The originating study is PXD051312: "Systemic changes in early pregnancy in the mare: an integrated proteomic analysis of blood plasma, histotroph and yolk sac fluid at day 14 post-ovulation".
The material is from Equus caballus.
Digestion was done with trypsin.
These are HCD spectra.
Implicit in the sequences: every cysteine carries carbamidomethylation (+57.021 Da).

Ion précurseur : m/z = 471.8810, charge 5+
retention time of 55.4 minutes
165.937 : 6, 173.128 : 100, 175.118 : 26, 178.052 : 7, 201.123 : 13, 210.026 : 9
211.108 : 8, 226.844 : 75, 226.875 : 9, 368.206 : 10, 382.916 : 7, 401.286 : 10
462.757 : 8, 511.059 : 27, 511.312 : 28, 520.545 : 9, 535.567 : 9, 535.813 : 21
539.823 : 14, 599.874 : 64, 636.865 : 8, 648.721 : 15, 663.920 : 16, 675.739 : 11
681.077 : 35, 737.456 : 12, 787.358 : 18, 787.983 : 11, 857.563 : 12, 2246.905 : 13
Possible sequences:
- SLNPNRVTFKANRPFLVLIR (prob. 0.99)
PTMs: none
Formula: C108H179N33O26
Monoisotopic mass: 2354.3699 Da
Intensity explained: 53%
Bonds covered: 10 of 19
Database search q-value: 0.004
Species: Equus caballus
Measured neutral mass: 2354.369 Da
Annotation: 173.128: a2; 175.118: y1; 201.123: b2; 368.206: int(PNR); 401.286: y3; 599.874: y10++; 648.721: y16+++; 663.920: y11++; 681.077: y17+++; 737.456: y12++; 787.983: y13++; 857.563: y7